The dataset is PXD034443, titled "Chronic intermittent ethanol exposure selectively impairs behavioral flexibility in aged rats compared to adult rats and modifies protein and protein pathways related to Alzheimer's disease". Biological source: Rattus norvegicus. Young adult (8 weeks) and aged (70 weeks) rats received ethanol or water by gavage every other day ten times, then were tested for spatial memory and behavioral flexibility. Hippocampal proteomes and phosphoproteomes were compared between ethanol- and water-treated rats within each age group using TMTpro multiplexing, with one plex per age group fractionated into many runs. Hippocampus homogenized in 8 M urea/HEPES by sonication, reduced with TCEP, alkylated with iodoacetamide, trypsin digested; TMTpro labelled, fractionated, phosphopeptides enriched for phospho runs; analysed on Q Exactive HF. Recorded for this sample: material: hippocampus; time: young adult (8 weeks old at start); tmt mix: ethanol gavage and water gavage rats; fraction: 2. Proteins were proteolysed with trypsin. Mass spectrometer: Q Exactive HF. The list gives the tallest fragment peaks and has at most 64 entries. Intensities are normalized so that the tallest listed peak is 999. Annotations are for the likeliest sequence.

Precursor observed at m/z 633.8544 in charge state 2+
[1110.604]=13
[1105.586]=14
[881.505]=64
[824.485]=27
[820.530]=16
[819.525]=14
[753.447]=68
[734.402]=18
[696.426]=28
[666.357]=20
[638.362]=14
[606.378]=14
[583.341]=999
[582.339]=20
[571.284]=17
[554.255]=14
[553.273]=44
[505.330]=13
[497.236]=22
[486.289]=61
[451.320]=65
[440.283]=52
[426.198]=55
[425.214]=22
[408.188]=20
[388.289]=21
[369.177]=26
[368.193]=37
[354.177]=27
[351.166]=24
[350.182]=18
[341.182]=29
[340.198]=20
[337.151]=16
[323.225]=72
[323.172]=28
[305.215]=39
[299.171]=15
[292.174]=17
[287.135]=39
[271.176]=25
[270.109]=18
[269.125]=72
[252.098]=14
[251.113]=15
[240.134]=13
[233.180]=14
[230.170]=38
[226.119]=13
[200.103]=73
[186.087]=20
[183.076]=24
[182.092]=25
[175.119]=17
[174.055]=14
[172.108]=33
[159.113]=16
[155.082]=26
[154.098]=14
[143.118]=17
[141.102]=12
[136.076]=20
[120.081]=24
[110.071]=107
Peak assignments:
y1	175.119
y4	824.485
b3	200.103
b4	287.135
b3-H2O	182.092
b4-H2O	269.125
a3	172.108
tag ion	305.215
ID: GAASRC(cam)GK(tmtpro)R (confidence 45%)
Observed mass: 1265.694 Da